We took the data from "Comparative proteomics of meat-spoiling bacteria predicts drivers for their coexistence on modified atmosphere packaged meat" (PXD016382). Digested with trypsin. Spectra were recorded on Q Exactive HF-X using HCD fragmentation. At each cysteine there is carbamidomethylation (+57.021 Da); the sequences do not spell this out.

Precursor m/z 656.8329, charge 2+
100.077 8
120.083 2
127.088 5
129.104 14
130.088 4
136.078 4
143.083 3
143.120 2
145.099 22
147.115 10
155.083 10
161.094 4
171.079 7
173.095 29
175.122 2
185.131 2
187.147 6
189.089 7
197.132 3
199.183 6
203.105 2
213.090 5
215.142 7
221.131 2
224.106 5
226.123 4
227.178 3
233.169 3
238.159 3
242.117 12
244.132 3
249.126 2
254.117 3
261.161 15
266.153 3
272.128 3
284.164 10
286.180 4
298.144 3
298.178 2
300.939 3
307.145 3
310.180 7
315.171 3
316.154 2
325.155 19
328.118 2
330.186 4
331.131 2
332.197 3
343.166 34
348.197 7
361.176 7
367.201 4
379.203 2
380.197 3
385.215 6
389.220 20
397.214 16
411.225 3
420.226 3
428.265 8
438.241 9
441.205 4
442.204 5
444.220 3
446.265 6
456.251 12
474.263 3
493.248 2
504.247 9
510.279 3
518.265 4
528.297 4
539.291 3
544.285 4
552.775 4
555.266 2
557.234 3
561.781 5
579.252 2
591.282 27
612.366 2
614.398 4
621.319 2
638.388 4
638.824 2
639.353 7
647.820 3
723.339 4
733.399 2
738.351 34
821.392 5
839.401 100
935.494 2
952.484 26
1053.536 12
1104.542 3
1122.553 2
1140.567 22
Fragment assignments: y1 147.12; y2 261.16; y3 332.20; y4 389.22; y5 504.25; y6 591.28; y7 738.35; y8 839.40; y9 952.48; y10 1053.54; y11 1140.57; y12(2+) 621.32; b2 173.10; b4 361.18; b5 474.26; y1-18 129.10; y1-17 130.09; y2-17 244.13; y3-17 315.17; y8-18 821.39; y10-18(2+) 518.27; y11-18 1122.55; y11-18(2+) 561.78; b2-18 155.08; b3-18 242.12; b4-18 343.17; b5-18 456.25; a2 145.10; a5 446.27; p-18(2+) 647.82; internal TS-28 161.09; internal TS-18 171.08; internal TI-28 187.15; internal TS 189.09; internal TI-18 197.13; internal TI 215.14; internal TF-28 221.13; internal TF 249.13; internal SDGA 331.13; imm(F) 120.08
Peptide call: ATSTITFSDGANK, 0.99
Modifications: none; Molecular formula: C55H89N15O22; Bond coverage: 12 of 12; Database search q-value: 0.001; Species: Carnobacterium maltaromaticum; Precursor neutral mass: 1311.651 Da; Specificity: one end was not made by the enzyme